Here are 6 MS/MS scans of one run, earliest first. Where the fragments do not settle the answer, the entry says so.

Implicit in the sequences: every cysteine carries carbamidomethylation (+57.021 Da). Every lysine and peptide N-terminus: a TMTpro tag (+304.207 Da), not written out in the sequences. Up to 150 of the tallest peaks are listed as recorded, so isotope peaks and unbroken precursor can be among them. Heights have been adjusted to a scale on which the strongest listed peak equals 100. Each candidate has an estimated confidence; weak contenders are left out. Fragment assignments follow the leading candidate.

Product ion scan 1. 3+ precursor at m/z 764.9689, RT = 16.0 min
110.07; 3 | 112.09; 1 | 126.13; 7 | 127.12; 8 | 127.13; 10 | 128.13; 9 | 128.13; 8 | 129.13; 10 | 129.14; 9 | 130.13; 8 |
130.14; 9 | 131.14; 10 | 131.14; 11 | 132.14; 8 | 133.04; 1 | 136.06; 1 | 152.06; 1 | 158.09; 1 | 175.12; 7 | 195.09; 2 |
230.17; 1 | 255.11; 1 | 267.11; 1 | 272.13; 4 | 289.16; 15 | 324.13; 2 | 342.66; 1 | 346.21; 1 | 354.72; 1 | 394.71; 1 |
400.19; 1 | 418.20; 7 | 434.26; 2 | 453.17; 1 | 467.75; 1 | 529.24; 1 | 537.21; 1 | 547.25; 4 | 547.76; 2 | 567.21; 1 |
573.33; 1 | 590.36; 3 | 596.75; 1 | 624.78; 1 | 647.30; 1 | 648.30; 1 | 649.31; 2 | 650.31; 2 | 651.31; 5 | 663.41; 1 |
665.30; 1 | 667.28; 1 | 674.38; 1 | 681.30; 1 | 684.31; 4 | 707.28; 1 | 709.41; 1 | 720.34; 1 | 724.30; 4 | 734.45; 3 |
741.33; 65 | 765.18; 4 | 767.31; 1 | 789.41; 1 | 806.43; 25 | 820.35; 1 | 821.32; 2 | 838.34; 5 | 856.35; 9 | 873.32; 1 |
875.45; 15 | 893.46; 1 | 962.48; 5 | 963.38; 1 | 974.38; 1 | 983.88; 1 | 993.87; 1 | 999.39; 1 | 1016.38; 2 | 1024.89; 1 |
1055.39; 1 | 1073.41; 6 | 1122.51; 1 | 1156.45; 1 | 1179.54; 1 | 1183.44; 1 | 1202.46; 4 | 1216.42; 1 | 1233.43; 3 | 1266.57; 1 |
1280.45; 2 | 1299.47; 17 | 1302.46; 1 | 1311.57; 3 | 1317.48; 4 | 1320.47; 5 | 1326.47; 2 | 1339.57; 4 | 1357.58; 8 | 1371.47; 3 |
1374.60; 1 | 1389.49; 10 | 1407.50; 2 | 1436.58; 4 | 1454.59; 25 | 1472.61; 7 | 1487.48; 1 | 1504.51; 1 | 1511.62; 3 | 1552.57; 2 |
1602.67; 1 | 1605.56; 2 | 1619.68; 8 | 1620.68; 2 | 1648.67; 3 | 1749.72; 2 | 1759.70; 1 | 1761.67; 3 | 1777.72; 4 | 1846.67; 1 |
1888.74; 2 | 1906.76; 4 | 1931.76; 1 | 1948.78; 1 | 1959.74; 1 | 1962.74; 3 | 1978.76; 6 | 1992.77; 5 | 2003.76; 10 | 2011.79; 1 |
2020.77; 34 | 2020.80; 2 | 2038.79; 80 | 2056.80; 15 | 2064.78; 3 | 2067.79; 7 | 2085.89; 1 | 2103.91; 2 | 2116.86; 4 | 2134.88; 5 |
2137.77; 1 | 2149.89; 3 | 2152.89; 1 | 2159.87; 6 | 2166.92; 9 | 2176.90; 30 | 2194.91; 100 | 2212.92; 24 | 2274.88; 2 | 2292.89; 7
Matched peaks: imm(H) = 110.07, imm(R-17) = 112.09, reporter = 126.13, reporter = 127.12, reporter = 127.13, reporter = 128.13, reporter = 128.13, reporter = 129.13, reporter = 129.14, reporter = 130.13, reporter = 130.14, reporter = 131.14, reporter = 131.14, reporter = 132.14, imm(C(cam)) = 133.04, y1-17 = 158.09, y1 = 175.12, y2-17 = 272.13, y2 = 289.16, GHE internal = 324.13, y5(2+) = 342.66, b3(2+) = 346.21, b4-18(2+) = 394.71, y3-18 = 400.19, y3 = 418.20, b1 = 434.26, GHEE internal = 453.17, y4-18 = 529.24, y9(2+) = 537.21, y4 = 547.25, b2-17 = 573.33, b2 = 590.36, a3 = 663.41, y5-17 = 667.28, b3-17 = 674.38, y5 = 684.31, y6-17 = 724.30, y6 = 741.33, b4-17 = 789.41, b4 = 806.43, y7-18 = 838.34, y7 = 856.35, b5-18 = 875.45, b5 = 893.46, b6-98 = 962.48, b14-18(2+) = 993.87, y8 = 1016.38, y9-18 = 1055.39, y9 = 1073.41, b7-98 = 1122.51, b8-98 = 1179.54, y10-17 = 1216.42, y10 = 1233.43, y11-98 = 1302.46, b9-98 = 1339.57, y12-98 = 1389.49, b10-98 = 1454.59, y13-98 = 1504.51, b11-98 = 1511.62, b10 = 1552.57, y14-98 = 1605.56, b12-98 = 1648.67, y15-98 = 1761.67, b13-98 = 1777.72, b14-98 = 1906.76, b15-98 = 2020.80, parent = 2292.89
Rank 1: ERTDSS(ph)CGCN(deam)GHEENR
ID confidence: high
Chemical formula: C77[13C]7H135N28[15N]2O39PS2 | Protein match: Rho-related GTP-binding protein RhoJ (Rhoj, Q9ER71) | Observed mass: 2291.885 Da | Stretches of unproven order: none

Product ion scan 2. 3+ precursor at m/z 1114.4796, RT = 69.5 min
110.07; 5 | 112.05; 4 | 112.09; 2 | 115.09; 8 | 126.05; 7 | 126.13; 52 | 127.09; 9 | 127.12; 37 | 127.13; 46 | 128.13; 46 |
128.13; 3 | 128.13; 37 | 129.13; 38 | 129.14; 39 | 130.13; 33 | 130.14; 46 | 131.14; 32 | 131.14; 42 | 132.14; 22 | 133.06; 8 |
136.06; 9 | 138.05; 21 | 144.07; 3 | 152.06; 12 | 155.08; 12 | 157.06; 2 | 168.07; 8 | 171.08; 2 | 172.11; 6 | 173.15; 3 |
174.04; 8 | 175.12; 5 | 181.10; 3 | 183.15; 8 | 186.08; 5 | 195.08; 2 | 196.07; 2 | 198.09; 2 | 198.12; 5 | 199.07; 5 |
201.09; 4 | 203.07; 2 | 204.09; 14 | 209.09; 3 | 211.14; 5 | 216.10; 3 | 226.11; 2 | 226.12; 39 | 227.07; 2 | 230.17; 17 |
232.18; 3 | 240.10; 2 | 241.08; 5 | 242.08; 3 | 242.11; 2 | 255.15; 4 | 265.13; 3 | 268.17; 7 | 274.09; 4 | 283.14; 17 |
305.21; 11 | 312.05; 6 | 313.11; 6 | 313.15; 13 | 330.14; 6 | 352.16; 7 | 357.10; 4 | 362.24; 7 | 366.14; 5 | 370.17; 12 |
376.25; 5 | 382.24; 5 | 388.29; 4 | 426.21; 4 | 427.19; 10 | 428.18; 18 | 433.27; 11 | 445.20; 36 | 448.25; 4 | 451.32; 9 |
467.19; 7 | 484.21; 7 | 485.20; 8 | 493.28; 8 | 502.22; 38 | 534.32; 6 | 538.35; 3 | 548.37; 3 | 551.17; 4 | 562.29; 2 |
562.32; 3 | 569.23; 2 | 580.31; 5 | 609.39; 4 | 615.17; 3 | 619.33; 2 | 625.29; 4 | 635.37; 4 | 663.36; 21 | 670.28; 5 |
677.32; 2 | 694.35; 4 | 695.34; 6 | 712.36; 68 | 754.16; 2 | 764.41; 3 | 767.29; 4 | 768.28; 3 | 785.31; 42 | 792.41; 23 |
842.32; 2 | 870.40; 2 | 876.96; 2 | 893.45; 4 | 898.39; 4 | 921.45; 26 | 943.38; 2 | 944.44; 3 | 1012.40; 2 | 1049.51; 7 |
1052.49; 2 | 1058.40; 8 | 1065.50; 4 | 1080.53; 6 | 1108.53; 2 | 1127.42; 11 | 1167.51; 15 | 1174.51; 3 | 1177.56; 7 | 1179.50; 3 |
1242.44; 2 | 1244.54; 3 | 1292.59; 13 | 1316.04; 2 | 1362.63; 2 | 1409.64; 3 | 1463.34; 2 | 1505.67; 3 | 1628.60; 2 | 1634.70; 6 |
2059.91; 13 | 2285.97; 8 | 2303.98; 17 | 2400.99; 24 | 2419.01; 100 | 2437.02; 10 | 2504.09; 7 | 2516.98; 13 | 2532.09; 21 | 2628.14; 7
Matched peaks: imm(R-17) = 112.09, reporter = 126.13, GP-28 internal = 127.09, reporter = 127.12, reporter = 127.13, reporter = 128.13, reporter = 128.13, reporter = 128.13, reporter = 129.13, reporter = 129.14, reporter = 130.13, reporter = 130.14, reporter = 131.14, reporter = 131.14, reporter = 132.14, GP internal = 155.08, IP-28 internal = 183.15, QS-18 internal = 198.09, PQ-28 internal = 198.12, y2-17 = 203.07, IP internal = 211.14, QS internal = 216.10, PQ internal = 226.12, PLG internal = 268.17, GPQ internal = 283.14, cleaved tag = 305.21, PQS internal = 313.15, y3-18 = 330.14, b1 = 362.24, GPQS internal = 370.17, PRGD internal = 426.21, y4-18 = 427.19, y4-17 = 428.18, b2 = 433.27, y4 = 445.20, y5-18 = 484.21, y5-17 = 485.20, PLGPQ internal = 493.28, y5 = 502.22, b3 = 534.32, PLGPQS internal = 580.31, a4 = 635.37, b4 = 663.36, PRGDED internal = 670.28, y7-18 = 694.35, y7-17 = 695.34, y7 = 712.36, a5 = 764.41, b5 = 792.41, a6 = 893.45, b6 = 921.45, b15-98(2+) = 944.44, b7 = 1049.51, y11-17 = 1167.51, b8 = 1177.56, b9 = 1292.59, b12-98 = 1505.67, b13-98 = 1634.70, b17-98 = 2059.91, b19-98 = 2303.98, b20-98 = 2419.01, b20 = 2516.98, b21-98 = 2532.09
Rank 1: GATEEEQQDSGS(ph)EPRGDEDDIPLGPQSN
ID confidence: low
Could also be: GATEEEQQDS(ph)GSEPRGDEDDIPLGPQSN, low
These differ only in where the modification sits.
Protein match: Probable ATP-dependent RNA helicase DDX41 (Ddx41, Q91VN6) | Observed mass: 3340.417 Da

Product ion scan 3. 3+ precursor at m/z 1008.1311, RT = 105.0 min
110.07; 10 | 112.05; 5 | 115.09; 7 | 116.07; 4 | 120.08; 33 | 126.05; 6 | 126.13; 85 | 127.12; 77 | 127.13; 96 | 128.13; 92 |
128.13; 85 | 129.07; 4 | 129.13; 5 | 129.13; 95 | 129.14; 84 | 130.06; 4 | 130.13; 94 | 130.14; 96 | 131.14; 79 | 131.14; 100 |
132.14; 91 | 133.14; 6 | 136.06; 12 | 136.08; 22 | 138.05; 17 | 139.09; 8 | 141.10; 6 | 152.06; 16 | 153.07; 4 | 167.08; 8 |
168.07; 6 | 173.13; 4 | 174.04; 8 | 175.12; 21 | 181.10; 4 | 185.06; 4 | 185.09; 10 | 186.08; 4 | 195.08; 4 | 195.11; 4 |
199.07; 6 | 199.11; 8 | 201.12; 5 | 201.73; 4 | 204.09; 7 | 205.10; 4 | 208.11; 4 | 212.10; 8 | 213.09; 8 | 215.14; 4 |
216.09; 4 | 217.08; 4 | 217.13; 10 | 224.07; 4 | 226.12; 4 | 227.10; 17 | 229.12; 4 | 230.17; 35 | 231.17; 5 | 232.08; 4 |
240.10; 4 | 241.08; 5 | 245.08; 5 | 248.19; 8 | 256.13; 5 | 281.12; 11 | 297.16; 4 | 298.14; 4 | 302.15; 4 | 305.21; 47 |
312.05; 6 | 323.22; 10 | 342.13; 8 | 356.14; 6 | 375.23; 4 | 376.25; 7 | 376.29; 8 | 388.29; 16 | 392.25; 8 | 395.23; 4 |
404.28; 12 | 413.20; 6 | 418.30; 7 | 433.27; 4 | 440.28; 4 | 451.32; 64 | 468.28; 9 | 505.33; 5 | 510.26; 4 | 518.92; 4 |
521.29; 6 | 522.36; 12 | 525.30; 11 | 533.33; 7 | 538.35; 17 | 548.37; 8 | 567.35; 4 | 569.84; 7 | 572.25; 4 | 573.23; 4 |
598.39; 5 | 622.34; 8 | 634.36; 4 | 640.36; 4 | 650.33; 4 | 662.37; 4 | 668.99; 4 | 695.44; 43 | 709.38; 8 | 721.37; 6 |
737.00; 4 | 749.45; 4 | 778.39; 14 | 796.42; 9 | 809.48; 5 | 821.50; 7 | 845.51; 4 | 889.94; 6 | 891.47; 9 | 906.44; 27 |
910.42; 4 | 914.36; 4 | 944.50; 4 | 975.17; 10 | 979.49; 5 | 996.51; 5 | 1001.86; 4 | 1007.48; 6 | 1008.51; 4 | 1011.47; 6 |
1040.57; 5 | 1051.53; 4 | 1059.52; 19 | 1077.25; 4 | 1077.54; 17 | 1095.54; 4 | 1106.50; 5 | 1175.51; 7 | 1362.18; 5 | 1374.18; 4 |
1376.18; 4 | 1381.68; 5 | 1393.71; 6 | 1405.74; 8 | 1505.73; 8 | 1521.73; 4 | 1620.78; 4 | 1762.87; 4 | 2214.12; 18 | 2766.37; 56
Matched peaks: imm(F) = 120.08, reporter = 126.13, reporter = 127.12, reporter = 127.13, reporter = 128.13, reporter = 128.13, reporter = 129.13, reporter = 129.13, reporter = 129.14, reporter = 130.13, reporter = 130.14, reporter = 131.14, reporter = 131.14, reporter = 132.14, reporter = 133.14, PFG internal = 302.15, cleaved tag = 305.21, b1 = 392.25, y1 = 451.32, b2 = 521.29, y2 = 598.39, b3 = 622.34, y3 = 695.44, b5-98 = 778.39, y4 = 809.48, b6-98 = 891.47, y7 = 1040.57, b8-98 = 1077.54, b8 = 1175.51
Rank 1: SETSS(ph)IADPSS(ph)PNPFGSSNPFK via the M+1 peak
ID confidence: moderate
Could also be: SETSS(ph)IADPS(ph)SPNPFGSSNPFK via the M+1 peak, very low; SETS(ph)SIADPSS(ph)PNPFGSSNPFK via the M+1 peak, very low
These differ only in where the modification sits.
Protein match: Zinc finger homeobox protein 4 (Zfhx4, Q9JJN2) | Observed mass: 3021.371 Da (M+1 peak)

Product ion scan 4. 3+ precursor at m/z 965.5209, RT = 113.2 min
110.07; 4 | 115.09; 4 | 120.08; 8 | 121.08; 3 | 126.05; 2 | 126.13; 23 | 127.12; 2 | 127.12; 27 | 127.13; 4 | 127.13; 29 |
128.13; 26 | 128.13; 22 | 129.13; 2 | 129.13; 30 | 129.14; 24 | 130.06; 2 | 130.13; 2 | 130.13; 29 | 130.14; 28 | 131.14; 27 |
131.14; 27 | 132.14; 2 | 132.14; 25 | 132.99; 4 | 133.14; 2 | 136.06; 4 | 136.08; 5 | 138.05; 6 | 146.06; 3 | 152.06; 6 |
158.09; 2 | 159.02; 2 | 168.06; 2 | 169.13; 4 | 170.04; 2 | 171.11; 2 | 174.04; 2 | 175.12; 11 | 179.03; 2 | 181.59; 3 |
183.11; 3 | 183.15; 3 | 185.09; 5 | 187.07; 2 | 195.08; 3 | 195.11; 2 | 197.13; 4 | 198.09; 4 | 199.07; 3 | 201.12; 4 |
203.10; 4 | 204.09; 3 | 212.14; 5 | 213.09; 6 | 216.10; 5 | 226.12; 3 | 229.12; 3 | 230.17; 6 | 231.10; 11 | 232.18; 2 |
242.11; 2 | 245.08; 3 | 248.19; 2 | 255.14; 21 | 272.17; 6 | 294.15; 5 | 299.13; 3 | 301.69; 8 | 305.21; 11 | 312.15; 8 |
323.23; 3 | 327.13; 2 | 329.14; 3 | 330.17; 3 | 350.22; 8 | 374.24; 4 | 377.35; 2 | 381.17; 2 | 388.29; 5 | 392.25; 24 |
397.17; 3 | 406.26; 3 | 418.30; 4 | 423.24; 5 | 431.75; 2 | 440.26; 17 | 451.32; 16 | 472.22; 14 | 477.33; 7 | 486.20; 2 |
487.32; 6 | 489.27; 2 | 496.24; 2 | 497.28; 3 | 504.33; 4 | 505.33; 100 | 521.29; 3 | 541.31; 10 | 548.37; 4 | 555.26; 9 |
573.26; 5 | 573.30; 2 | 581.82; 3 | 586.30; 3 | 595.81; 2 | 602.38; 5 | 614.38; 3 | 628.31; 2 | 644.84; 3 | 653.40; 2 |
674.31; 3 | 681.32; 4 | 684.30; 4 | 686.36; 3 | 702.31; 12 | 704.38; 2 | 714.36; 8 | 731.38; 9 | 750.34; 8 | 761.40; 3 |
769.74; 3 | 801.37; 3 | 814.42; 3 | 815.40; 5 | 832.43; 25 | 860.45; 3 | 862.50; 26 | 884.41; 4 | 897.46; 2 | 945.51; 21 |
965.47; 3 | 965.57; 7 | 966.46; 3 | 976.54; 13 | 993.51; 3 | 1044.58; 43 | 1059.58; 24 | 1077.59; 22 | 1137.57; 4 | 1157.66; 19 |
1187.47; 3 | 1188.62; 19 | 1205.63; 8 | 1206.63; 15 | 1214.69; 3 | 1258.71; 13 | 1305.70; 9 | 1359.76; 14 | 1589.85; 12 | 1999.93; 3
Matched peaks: reporter = 126.13, reporter = 127.12, reporter = 127.12, reporter = 127.13, reporter = 127.13, reporter = 128.13, reporter = 128.13, reporter = 129.13, reporter = 129.13, reporter = 129.14, reporter = 130.13, reporter = 130.13, reporter = 130.14, reporter = 131.14, reporter = 131.14, reporter = 132.14, reporter = 132.14, reporter = 133.14, imm(Y) = 136.08, y1-17 = 158.09, y1 = 175.12, VT-18 internal = 183.11, TT-18 internal = 185.09, PP internal = 195.11, NT-18 internal = 198.09, VT internal = 201.12, TT internal = 203.10, TE-18 internal = 213.09, NT internal = 216.10, EV internal = 229.12, TE internal = 231.10, y2-17 = 255.14, y2 = 272.17, cleaved tag = 305.21, TEV-18 internal = 312.15, TEV internal = 330.17, b1 = 392.25, y4-17 = 423.24, y4 = 440.26, PPYN internal = 472.22, a2 = 477.33, b2-18 = 487.32, b2 = 505.33, y5 = 541.31, PPYNT internal = 573.26, b3 = 602.38, PPYNTE internal = 702.31, y6-17 = 714.36, y6 = 731.38, y7-18 = 814.42, y7-17 = 815.40, y7 = 832.43, b5 = 862.50, y8 = 945.51, b6 = 976.54, y9 = 1044.58, b7-18 = 1059.58, b7 = 1077.59, y10 = 1157.66, b8-18 = 1188.62, b8 = 1206.63, y11 = 1258.71, b9 = 1305.70, y12 = 1359.76, y14 = 1589.85
Rank 1: SIPPYNTEVTETTIVITW(kyn)TPAPR
ID confidence: high
Chemical formula: C125[13C]7H209N29[15N]2O41 | Protein match: Fibronectin (Fn1, P11276) | Observed mass: 2893.541 Da | Stretches of unproven order: P4-Y5, T10-E11, P20-A21

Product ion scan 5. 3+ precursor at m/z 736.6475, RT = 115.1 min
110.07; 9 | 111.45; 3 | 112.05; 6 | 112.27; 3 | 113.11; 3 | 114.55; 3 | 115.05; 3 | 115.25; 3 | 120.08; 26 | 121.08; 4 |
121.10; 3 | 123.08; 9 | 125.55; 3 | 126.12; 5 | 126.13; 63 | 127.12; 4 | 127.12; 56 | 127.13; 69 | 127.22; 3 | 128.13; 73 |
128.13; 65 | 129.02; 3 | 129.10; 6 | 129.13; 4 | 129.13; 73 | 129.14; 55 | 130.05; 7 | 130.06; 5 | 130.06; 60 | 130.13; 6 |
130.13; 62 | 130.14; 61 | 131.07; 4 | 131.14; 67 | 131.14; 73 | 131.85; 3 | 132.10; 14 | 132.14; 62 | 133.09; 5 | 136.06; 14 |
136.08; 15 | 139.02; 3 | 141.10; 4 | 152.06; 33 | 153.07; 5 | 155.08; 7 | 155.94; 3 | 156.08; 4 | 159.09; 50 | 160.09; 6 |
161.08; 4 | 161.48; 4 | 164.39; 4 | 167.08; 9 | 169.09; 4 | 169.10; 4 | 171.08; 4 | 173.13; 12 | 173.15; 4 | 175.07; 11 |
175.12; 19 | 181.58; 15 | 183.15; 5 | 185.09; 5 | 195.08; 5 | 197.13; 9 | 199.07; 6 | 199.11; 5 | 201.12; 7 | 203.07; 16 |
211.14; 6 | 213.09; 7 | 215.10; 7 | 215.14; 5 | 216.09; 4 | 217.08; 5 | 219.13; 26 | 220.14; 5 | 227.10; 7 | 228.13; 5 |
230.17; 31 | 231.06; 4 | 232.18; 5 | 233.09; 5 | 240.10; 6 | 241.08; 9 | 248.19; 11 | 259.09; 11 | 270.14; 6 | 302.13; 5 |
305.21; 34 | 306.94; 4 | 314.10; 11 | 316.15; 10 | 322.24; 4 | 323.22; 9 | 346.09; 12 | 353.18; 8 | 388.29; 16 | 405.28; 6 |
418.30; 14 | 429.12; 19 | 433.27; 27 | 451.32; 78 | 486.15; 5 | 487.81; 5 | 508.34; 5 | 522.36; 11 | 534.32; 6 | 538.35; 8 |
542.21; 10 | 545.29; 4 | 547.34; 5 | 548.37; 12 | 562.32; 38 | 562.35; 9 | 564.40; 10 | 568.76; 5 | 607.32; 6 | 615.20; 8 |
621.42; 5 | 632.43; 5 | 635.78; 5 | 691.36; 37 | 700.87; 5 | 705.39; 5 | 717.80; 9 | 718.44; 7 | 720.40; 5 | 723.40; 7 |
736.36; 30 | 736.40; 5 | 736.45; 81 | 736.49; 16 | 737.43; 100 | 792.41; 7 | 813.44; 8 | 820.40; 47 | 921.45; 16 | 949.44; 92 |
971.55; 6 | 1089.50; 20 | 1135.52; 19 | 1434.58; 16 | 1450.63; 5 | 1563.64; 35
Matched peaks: reporter = 126.12, reporter = 126.13, reporter = 127.12, reporter = 127.12, reporter = 127.13, reporter = 128.13, reporter = 128.13, reporter = 129.13, reporter = 129.13, reporter = 129.14, reporter = 130.13, reporter = 130.13, reporter = 130.14, reporter = 131.14, reporter = 131.14, reporter = 132.14, imm(W) = 159.09, imm(W) M+1 = 160.09, y2-18 = 201.12, y2 = 219.13, y2 M+1 = 220.14, VDS internal = 302.13, cleaved tag = 305.21, y3-18 = 316.15, DDD internal = 346.09, a1 = 405.28, b1 = 433.27, a2 = 534.32, b2-17 = 545.29, b2 = 562.32, b3 = 691.36, a4 = 792.41, b4 = 820.40, a5 = 921.45, b5 = 949.44, b6 = 1135.52, b10-98 = 1563.64
Rank 1: QEEEEWT(ph)DDDLVDSL via the M+1 peak
ID confidence: very high
Chemical formula: C84[13C]7H137N18[15N]2O41P | Protein match: Cyclin-H (Ccnh, Q61458) | Observed mass: 2206.921 Da (M+1 peak) | Stretches of unproven order: T7-D13, S14-L15

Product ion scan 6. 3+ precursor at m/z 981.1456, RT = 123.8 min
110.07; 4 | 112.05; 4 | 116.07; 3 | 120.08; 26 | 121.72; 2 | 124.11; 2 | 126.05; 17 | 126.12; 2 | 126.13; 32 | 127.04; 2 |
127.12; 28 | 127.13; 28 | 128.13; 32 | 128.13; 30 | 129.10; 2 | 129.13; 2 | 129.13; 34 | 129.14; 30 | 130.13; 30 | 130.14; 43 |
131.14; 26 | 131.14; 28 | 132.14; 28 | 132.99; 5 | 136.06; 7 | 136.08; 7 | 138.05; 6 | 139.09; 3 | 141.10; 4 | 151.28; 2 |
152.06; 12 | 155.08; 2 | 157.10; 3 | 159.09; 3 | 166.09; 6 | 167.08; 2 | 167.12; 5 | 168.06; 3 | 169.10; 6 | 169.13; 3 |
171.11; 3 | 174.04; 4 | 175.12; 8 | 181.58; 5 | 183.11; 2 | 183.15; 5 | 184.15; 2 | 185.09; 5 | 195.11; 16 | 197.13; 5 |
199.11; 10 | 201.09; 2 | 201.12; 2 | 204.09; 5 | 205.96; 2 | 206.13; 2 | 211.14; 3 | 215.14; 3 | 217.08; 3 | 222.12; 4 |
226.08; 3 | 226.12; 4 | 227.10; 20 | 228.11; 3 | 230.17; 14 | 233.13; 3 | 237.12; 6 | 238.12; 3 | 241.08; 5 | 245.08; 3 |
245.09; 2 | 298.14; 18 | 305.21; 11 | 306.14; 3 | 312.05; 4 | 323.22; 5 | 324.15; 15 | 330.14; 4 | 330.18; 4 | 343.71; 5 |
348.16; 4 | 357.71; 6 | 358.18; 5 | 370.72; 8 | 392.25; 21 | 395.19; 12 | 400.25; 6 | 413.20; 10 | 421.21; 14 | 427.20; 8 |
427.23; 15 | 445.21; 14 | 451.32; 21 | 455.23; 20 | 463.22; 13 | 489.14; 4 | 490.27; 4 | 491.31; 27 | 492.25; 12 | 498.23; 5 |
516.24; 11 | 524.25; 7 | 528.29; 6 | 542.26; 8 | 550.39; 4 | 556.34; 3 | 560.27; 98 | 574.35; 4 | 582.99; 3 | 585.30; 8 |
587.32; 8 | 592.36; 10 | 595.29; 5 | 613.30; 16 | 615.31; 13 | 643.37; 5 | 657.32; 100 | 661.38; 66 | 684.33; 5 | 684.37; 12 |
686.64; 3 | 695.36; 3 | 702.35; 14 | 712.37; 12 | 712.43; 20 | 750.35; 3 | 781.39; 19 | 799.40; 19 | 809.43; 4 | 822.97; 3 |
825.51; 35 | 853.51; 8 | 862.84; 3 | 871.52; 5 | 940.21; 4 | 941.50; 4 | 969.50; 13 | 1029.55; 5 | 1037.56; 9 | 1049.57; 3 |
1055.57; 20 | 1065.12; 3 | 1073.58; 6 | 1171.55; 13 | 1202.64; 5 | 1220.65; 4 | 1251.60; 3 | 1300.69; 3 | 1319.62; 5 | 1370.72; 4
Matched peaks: imm(F) = 120.08, reporter = 126.12, reporter = 126.13, reporter = 127.12, reporter = 127.13, reporter = 128.13, reporter = 128.13, reporter = 129.13, reporter = 129.13, reporter = 129.14, reporter = 130.13, reporter = 130.14, reporter = 131.14, reporter = 131.14, reporter = 132.14, imm(Y) = 136.08, y1 = 166.09, y2 = 237.12, PEA internal = 298.14, cleaved tag = 305.21, PPE-18 internal = 306.14, PPE internal = 324.15, y3-18 = 348.16, PPY internal = 358.18, b1 = 392.25, PPEA internal = 395.19, PISD internal = 413.20, YSAV internal = 421.21, y4-18 = 445.21, PPPY internal = 455.23, y4 = 463.22, b2 = 491.31, PPPEA internal = 492.25, PPYSA internal = 516.24, y5-18 = 542.26, y5 = 560.27, b3-18 = 574.35, b3 = 592.36, PPPYSA internal = 613.30, PPYSAV internal = 615.31, y6 = 657.32, b4-98 = 661.38, b6-98 = 871.52, a6 = 941.50, b6 = 969.50, b8-98 = 1073.58, b8 = 1171.55, b9-98 = 1220.65
Rank 1: SVTS(ph)PISDFPAPPPYSAVSPPPEAF
ID confidence: very high
Chemical formula: C128[13C]7H199N26[15N]2O43P | Protein match: Synaptopodin-2 (Synpo2, Q91YE8) | Observed mass: 2940.415 Da | Stretches of unproven order: S4-I6, S7-D8, F9-S19, P22-E23

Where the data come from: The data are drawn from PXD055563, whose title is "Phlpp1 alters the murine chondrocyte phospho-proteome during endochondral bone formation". The specimen is from Mus musculus. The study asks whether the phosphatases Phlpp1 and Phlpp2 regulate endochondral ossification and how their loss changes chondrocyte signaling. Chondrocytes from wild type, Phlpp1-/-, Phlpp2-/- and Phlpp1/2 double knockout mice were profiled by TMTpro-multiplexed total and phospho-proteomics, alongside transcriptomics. Sample conditions: material: chondrocytes; extract: phosphopeptide enriched (Fe-NTA); fraction: 07. Digestion was done with trypsin. Instrument of acquisition: Orbitrap Fusion Lumos.